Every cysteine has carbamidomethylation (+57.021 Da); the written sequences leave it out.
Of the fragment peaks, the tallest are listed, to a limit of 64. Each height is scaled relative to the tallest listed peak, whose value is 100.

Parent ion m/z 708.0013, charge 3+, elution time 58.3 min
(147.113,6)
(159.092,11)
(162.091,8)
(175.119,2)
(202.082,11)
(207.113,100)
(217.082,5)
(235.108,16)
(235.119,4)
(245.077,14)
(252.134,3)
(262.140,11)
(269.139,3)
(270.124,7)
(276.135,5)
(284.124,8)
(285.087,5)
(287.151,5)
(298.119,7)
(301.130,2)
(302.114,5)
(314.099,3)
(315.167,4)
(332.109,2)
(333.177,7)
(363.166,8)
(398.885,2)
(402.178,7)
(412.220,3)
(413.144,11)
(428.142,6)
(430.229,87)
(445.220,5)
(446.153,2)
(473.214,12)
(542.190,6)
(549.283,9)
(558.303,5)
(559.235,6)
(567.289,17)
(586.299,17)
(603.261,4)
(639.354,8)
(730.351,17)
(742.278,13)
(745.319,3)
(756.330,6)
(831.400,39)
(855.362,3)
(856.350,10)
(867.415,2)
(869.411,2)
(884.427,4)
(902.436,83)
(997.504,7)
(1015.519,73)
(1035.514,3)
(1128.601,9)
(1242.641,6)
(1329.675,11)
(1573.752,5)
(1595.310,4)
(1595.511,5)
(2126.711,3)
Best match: SFQWDESNILATYHPADK
P(correct): 99%
Other contenders: none
Mods: none | Elemental formula: C96H136N24O31 | Precursor error: +0.8 ppm | Intensity explained: 79% | Bond coverage: 15 of 17 | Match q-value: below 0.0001 | Source protein: Protein phosphatase inhibitor 2 (G4VPT3) | Neutral mass: 2120.982 Da | Stretches of unproven order: S1-F2, D5-E6
Peak assignments: 147.113 [y1], 159.092 [Imm-W], 202.082 [SN internal], 207.113 [a2], 217.082 [ES internal], 235.108 [b2], 235.119 [HP internal], 245.077 [DE internal], 262.140 [y2], 276.135 [FQ internal], 284.124 [PAD internal], 301.130 [YH internal], 302.114 [WD internal], 314.099 [DES-H2O internal], 315.167 [y3-H2O], 332.109 [DES internal], 333.177 [y3], 363.166 [b3], 402.178 [TYH internal], 412.220 [y4-H2O], 430.229 [y4], 446.153 [DESN internal], 473.214 [ATYH internal], 549.283 [y5-H2O], 567.289 [y5], 730.351 [y6], 831.400 [y7], 884.427 [y8-H2O], 902.436 [y8], 997.504 [y9-H2O], 1015.519 [y9], 1128.601 [y10], 1242.641 [y11], 1329.675 [y12], 1573.752 [y14]

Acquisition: Sample source (organism): Schistosoma mansoni. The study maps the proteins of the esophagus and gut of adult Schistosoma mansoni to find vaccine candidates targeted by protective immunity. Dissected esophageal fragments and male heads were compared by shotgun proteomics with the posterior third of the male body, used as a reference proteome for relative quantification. Sample conditions: material: esophageal fragment; time: adult, 45 days after mouse infection. The protein sample was treated with trypsin for digestion.